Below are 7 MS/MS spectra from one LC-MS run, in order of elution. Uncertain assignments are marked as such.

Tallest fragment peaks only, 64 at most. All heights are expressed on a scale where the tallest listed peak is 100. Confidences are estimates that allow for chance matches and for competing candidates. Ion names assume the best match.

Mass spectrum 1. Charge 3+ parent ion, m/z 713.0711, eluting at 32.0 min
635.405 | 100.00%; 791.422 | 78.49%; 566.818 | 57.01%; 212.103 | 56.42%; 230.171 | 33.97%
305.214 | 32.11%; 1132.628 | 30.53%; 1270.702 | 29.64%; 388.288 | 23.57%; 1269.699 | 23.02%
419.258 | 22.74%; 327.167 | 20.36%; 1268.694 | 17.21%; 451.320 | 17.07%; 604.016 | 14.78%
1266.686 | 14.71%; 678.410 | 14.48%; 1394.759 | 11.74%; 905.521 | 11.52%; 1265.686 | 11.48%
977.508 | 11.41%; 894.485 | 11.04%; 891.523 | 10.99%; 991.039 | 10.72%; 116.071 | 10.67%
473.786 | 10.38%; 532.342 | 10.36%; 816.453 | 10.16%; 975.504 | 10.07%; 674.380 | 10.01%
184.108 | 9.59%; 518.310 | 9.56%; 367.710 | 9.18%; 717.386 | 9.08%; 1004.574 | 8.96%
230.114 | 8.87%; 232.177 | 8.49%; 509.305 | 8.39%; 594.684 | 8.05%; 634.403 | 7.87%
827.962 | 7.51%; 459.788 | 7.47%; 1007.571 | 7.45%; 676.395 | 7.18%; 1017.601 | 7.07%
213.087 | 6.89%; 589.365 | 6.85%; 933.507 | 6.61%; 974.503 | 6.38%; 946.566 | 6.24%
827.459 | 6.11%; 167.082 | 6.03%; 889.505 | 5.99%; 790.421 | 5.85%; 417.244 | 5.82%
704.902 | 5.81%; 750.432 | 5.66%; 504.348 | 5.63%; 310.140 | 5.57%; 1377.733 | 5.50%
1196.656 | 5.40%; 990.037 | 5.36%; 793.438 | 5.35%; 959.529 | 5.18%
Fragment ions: 116.07 = y1 | 230.11 = y2 | 327.17 = y3 | 1004.57 = y7 | 367.71 = b4++ | 417.24 = b5++ | 946.57 = b6 | 473.79 = b6++ | 1017.60 = b7 | 509.31 = b7++ | 1132.63 = b8 | 566.82 = b8++ | 1377.73 = b11 | 905.52 = b12++ | 212.10 = y2-H2O | 213.09 = y2-NH3 | 310.14 = y3-NH3 | 717.39 = b4-NH3 | 816.45 = b5-NH3 | 678.41 = int(GSTK(+304.21)) | 305.21 = cleaved tag
ID: (+304.21)-SRGEVIAN(+0.98)GSTK(+304.21)PNP selected as M+1
Estimated probability: 0.90
Formula: C79[13C]14H156N22[15N]4O30
Order not shown by the fragments: S1-E4, G9-T11

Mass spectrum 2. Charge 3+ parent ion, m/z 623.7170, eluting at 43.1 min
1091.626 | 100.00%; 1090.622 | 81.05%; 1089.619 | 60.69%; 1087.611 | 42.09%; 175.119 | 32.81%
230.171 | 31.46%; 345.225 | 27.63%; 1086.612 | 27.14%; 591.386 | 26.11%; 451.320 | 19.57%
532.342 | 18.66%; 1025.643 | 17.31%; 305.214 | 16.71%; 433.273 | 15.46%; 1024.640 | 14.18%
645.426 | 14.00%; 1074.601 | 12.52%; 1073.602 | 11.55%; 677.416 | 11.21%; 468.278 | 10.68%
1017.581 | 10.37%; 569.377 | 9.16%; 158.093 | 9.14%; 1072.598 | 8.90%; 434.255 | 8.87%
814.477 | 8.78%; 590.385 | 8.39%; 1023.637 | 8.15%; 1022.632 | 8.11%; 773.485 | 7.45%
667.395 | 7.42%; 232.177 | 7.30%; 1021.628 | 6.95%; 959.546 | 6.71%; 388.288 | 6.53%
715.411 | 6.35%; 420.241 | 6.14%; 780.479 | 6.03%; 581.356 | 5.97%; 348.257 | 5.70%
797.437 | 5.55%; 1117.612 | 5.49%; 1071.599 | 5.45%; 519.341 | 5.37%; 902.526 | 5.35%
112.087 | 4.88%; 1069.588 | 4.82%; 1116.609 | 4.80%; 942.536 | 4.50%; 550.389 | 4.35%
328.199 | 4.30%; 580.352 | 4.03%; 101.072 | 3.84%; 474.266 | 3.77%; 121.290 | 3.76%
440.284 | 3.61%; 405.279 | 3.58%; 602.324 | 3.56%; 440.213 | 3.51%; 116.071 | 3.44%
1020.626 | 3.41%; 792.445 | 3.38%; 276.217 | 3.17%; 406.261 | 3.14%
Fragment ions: 451.32 = y1 | 580.35 = y2 | 677.42 = y3 | 792.45 = y4 | 305.21 = cleaved tag | 581.36 = y2 isotope
ID: (+304.21)-K(+304.21)PEIDPEK(+304.21) selected as M+1
Estimated probability: 0.50

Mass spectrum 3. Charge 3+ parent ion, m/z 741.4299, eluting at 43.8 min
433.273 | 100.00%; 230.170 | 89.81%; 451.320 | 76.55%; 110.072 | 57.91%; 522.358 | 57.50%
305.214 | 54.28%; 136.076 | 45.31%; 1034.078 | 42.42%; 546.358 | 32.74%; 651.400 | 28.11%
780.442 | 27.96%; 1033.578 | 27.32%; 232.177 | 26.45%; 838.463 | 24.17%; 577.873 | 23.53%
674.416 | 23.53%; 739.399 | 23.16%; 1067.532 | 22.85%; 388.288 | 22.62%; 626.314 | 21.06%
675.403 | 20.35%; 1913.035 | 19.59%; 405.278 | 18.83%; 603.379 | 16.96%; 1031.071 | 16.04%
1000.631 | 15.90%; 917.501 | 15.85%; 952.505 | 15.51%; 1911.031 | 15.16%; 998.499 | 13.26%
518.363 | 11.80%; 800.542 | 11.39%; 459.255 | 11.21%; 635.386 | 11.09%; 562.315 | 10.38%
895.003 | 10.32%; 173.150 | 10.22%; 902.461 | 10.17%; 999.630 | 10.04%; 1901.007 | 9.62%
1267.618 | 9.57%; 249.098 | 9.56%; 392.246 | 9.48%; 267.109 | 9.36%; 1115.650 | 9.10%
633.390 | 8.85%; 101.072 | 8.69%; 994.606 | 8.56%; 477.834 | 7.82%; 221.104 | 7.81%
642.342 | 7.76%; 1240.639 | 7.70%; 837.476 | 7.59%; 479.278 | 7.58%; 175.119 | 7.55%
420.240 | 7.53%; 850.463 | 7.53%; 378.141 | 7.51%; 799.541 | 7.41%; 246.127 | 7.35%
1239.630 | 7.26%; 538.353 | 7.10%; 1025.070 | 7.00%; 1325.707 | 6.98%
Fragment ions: 451.32 = y1 | 522.36 = y2 | 477.83 = y3++ | 577.87 = y5++ | 635.39 = y6++ | 838.46 = y10++ | 895.00 = y11++ | 433.27 = b1 | 546.36 = b2 | 603.38 = b3 | 674.42 = b4 | 837.48 = b5 | 952.51 = b6 | 1067.53 = b7 | 1267.62 = b9 | 850.46 = b10++ | 405.28 = a1 | 518.36 = a2 | 633.39 = int(AEK(+304.21)) | 101.07 = immonium Q | 136.08 = immonium Y | 305.21 = cleaved tag
ID: (+304.21)-QIGAYDDAEK(+304.21)AK(+304.21) selected as M+1
Estimated probability: 0.99
Formula: C80[13C]21H164N18[15N]6O30
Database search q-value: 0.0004
Order not shown by the fragments: A8-E9

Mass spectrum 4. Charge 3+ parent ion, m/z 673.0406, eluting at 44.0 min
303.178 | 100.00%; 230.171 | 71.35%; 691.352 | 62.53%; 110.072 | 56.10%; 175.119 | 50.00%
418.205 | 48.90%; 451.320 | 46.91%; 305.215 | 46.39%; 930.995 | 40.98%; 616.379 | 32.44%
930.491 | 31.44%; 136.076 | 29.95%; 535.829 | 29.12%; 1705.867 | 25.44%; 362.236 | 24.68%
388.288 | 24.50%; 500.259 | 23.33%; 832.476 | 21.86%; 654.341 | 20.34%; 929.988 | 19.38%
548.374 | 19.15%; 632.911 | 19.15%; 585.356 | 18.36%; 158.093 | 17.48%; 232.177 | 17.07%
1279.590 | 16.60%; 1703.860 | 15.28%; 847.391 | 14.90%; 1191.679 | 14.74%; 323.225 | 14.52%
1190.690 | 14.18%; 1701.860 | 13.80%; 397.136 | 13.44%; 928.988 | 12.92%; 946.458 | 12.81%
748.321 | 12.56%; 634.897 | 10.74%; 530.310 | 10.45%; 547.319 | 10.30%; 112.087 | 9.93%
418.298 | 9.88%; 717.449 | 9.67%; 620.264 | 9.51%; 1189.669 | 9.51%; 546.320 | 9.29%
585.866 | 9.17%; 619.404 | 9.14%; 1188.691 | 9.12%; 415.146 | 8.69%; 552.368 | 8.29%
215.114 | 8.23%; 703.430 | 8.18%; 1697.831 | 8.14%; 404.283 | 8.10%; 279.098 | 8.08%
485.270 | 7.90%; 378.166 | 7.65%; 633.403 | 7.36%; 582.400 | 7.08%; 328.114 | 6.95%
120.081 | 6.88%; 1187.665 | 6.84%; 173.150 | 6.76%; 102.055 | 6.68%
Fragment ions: 175.12 = y1 | 303.18 = y3 | 418.21 = y4 | 620.26 = y6 | 748.32 = y7 | 847.39 = y8 | 946.46 = y9 | 1279.59 = y12 | 535.83 = b4++ | 634.90 = b6++ | 158.09 = y1-NH3 | 215.11 = y2-NH3 | 102.06 = immonium E | 112.09 = immonium R-NH3 | 120.08 = immonium F | 305.22 = cleaved tag
ID: (+304.21)-K(+304.21)GFEVVQSDDAGR selected as M+1
Estimated probability: 0.99
Formula: C75[13C]14H144N20[15N]4O28
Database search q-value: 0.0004
Order not shown by the fragments: G2-E4, S8-D9, A11-G12

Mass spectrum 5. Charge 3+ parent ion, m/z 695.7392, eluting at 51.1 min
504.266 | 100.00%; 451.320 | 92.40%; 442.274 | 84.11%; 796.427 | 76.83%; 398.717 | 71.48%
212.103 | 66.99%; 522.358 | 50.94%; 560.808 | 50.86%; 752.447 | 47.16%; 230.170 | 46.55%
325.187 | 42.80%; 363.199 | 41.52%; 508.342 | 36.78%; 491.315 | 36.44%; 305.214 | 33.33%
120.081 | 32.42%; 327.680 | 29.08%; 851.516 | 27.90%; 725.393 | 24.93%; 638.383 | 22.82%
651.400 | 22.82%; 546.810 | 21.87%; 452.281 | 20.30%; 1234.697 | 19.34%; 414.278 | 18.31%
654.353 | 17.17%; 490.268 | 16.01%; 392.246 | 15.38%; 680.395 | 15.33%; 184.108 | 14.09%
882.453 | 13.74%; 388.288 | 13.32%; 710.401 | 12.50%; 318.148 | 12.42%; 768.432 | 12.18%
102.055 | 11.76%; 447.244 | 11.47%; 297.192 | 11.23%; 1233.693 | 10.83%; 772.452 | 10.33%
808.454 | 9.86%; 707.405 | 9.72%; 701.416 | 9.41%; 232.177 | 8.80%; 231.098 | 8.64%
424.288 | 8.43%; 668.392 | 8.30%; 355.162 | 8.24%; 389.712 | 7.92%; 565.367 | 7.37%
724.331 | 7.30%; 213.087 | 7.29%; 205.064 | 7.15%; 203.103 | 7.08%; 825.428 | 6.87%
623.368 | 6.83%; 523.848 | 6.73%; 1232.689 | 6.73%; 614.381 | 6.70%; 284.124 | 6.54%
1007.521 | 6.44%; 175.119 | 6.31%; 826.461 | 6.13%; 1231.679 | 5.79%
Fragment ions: 451.32 = y1 | 522.36 = y2 | 651.40 = y3 | 752.45 = y4 | 851.52 = y5 | 442.27 = b1 | 654.35 = b3 | 327.68 = b3++ | 725.39 = b4 | 363.20 = b4++ | 796.43 = b5 | 398.72 = b5++ | 447.24 = b6++ | 1007.52 = b7 | 504.27 = b7++ | 560.81 = b8++ | 1233.69 = b9 | 389.71 = b5-H2O++ | 414.28 = a1 | 768.43 = a5 | 184.11 = int(PN-CO) | 203.10 = int(TE-CO) | 212.10 = int(PN) | 213.09 = int(PD) | 231.10 = int(TE) | 284.12 = int(PDA) | 325.19 = int(PNL) | 355.16 = int(PDAA) | 638.38 = int(PNLIVT) | 102.06 = immonium E | 305.21 = cleaved tag | 1234.70 = b9 isotope
ID: (+304.21)-HPDAAPNLIVTEAK(+304.21) selected as M+1
Estimated probability: 0.99
Formula: C81[13C]14H156N20[15N]4O27
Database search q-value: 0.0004
Order not shown by the fragments: P2-D3

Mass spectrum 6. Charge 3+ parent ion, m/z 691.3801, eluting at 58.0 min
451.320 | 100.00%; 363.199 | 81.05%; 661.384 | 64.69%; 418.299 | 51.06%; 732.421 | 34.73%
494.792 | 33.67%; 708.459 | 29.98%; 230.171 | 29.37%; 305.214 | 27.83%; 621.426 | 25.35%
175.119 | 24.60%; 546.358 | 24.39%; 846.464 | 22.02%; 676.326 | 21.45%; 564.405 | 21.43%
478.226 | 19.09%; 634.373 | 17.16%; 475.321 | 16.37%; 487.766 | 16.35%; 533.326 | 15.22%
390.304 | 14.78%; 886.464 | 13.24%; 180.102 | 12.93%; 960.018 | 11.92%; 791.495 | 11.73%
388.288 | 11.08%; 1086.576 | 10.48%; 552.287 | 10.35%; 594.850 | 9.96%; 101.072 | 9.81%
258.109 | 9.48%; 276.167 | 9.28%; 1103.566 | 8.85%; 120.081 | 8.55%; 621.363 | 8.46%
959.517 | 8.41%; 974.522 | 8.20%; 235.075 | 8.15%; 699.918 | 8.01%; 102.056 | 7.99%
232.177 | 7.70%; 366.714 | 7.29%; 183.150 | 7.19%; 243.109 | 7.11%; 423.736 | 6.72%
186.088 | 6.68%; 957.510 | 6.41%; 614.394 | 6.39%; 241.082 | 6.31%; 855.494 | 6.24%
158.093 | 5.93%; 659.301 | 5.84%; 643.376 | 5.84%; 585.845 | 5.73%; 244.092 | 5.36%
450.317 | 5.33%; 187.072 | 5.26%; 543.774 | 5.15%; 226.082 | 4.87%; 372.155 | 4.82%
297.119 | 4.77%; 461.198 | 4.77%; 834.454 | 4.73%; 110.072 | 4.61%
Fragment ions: 451.32 = y1 | 564.41 = y2 | 621.43 = y3 | 708.46 = y4 | 855.49 = y5 | 418.30 = b1 | 475.32 = b2 | 546.36 = b3 | 661.38 = b4 | 732.42 = b5 | 846.46 = b6 | 974.52 = b7 | 1103.57 = b8 | 791.50 = y5-CH4SO | 643.38 = b4-H2O | 390.30 = a1 | 158.09 = int(AN-CO) | 186.09 = int(AN) | 187.07 = int(AD) | 235.08 = int(M(+15.99)S) | 243.11 = int(NQ) | 244.09 = int(GAD) | 258.11 = int(QE) | 372.16 = int(NQE) | 101.07 = immonium Q | 102.06 = immonium E | 305.21 = cleaved tag
ID: (+304.21)-IGADANQELM(+15.99)SGIK(+304.21) selected as M+1
Estimated probability: 0.99
Formula: C76[13C]14H153N19[15N]4O29S
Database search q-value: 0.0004
Order not shown by the fragments: none

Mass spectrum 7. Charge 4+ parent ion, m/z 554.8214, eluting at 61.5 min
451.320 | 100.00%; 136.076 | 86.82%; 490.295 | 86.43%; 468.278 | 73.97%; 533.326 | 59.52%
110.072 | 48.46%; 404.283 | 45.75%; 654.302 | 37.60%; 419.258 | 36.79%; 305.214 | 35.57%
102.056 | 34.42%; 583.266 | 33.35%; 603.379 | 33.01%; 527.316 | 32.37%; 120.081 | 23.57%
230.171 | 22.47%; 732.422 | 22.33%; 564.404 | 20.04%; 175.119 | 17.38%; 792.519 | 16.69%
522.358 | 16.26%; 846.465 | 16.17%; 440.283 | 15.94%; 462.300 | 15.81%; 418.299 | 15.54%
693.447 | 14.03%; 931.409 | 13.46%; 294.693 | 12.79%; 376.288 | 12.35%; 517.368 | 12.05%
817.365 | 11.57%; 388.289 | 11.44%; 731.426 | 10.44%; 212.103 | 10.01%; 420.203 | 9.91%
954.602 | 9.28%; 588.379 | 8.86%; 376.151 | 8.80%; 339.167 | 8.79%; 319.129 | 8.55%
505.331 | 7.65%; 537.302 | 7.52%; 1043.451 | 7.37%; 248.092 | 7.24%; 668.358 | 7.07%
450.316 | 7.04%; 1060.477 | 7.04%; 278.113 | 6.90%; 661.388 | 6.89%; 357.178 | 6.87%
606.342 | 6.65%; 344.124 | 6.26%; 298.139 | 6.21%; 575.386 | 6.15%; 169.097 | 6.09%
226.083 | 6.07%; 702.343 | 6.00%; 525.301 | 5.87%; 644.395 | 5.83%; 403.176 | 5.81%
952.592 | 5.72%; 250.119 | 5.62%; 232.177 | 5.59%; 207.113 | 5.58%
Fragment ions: 451.32 = y1 | 564.40 = y2 | 693.45 = y3 | 792.52 = y4 | 404.28 = b1 | 533.33 = b2 | 376.29 = a1 | 505.33 = a2 | 357.18 = int(DLQ) | 102.06 = immonium E | 110.07 = immonium H | 305.21 = cleaved tag
ID: (+304.21)-VEPNSDLQHVVEIK(+304.21) selected as M+1
Estimated probability: 0.90
Formula: C86[13C]14H165N21[15N]4O30
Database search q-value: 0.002
Order not shown by the fragments: P3-V10

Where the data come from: The sample was taken from Arabidopsis thaliana. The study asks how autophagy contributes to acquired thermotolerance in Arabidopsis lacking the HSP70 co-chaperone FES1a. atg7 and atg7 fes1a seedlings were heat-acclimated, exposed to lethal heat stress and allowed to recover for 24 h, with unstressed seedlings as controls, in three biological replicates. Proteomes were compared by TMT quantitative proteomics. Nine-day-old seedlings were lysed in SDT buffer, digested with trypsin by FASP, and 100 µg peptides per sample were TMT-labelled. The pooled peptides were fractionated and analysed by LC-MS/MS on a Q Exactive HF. Conditions of this sample: material: seedlings; medium: MS solid medium. For digestion, trypsin was used. Acquired on Q Exactive HF with HCD.